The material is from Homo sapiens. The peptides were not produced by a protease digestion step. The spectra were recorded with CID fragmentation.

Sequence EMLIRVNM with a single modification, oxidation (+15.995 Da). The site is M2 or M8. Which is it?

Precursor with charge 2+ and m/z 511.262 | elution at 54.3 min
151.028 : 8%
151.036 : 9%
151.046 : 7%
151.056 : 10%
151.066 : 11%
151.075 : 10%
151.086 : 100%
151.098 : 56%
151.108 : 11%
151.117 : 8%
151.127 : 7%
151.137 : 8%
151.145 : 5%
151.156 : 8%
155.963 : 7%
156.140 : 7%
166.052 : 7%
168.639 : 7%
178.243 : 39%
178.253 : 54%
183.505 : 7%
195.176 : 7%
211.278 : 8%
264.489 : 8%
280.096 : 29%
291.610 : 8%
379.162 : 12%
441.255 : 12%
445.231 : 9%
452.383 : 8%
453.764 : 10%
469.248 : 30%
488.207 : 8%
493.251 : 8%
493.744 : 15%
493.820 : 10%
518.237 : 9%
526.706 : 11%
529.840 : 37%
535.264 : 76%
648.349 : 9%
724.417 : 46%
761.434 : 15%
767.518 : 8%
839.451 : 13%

The ions y2 at 280.096, y4 at 535.264 and y6 at 761.434 fit M8 and not M2. Result: site M8, EMLIRVNM(+15.99).

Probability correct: 99%
Fragment assignments:
y1	166.052
y2	280.096
y3	379.162
b4-H2O	469.248
y4-NH3	518.237
y4	535.264
y5	648.349
b6-H2O	724.417
y6	761.434
b7-NH3	839.451